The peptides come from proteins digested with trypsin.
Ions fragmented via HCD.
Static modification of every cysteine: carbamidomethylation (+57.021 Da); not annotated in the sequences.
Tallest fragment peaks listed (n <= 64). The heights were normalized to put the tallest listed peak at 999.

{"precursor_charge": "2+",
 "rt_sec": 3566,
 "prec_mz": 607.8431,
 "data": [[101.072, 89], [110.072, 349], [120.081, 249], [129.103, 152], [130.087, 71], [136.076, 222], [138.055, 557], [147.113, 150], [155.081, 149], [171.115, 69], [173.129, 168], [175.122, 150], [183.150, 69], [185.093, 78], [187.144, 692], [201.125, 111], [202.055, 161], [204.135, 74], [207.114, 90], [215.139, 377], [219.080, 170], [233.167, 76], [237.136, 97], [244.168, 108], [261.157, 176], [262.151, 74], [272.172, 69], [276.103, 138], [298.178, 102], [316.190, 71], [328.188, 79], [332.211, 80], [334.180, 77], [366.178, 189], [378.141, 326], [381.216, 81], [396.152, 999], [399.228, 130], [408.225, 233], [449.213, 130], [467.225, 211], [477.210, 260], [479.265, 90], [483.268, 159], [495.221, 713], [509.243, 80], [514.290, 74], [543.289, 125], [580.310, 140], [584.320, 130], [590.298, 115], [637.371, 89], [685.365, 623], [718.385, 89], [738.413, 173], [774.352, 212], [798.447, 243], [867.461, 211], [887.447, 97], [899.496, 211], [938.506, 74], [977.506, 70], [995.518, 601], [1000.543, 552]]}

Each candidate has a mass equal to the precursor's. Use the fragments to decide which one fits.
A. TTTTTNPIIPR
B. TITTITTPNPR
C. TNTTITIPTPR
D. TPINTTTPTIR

B.

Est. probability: 0.99
Fragment assignments:
175.12: y1
272.17: y2
483.27: y4
584.32: y5
685.37: y6
798.45: y7
899.50: y8
1000.54: y9
215.14: b2
316.19: b3
334.18: y6-H2O^2
298.18: b3-H2O
399.23: b4-H2O
187.14: a2